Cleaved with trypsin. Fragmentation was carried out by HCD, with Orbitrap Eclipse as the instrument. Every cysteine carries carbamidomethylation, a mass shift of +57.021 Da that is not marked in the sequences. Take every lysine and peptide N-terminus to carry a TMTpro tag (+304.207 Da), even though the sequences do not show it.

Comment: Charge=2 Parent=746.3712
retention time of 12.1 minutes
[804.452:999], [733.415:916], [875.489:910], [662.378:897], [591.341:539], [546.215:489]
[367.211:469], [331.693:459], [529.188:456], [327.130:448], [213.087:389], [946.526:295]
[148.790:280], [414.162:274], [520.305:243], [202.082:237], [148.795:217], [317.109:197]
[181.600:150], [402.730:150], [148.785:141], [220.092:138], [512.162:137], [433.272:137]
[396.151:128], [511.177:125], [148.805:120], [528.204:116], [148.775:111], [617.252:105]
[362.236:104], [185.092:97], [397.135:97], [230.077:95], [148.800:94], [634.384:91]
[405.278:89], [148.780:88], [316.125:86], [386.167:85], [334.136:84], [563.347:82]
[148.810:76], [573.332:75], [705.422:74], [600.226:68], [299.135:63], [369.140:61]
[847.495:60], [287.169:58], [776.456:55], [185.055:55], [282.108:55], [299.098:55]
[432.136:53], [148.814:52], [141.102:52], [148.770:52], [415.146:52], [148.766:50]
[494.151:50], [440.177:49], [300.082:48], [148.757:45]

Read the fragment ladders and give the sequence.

A precursor at m/z 746.3712 with charge 2+ means a neutral mass of 1490.728 Da.

y ions: C-terminus first, starting mass water plus a proton (19.018):
y2 220.092: +201.074 = a gap that could be N + S
y3 334.136: +114.044 = N
y5 546.215: +212.079 = a gap that could be D + P
y6 617.252: +71.037 = A
Whole peptide (MH+) minus the last y ion: 874.48 = a gap that this step does not resolve

Starting from a proton (1.007), the b series reads from the N-terminus:
b1 362.236: +361.229 = G with the terminal +304.21
b2 433.272: +71.036 = A
b3 520.305: +87.033 = S
b4 591.341: +71.036 = A
b5 662.378: +71.037 = A
b6 733.415: +71.037 = A
b7 804.452: +71.037 = A
b8 875.489: +71.037 = A
b9 946.526: +71.037 = A

Reading, N- to C-terminus: GASAAAAAA(212.079 Da)N(201.074 Da) (unresolved stretches are given as masses).

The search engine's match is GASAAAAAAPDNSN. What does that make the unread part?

PD weighs 212.080, for the gap of 212.079.
SN weighs 201.075, for the gap of 201.074.
Calculated mass 1490.729 Da; observed 1490.728 Da.

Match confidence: 0.99
Ion assignments: b7 at 804.452; b6 at 733.415; b8 at 875.489; b5 at 662.378; b4 at 591.341; y5 at 546.215; y5-NH3 at 529.188; int PDN at 327.130; int PD at 213.087; b9 at 946.526; int PDNS at 414.162; b3 at 520.305; y2-H2O at 202.082; y3-NH3 at 317.109; y2 at 220.092; b2 at 433.272; y5-H2O at 528.204; y6 at 617.252; b1 at 362.236; int PD-CO at 185.092; int DN at 230.077; a5 at 634.384; a2 at 405.278; y3-H2O at 316.125; y3 at 334.136; a4 at 563.347; b4-H2O at 573.332; a6 at 705.422; y6-NH3 at 600.226; a8 at 847.495; a7 at 776.456; y4-NH3 at 432.136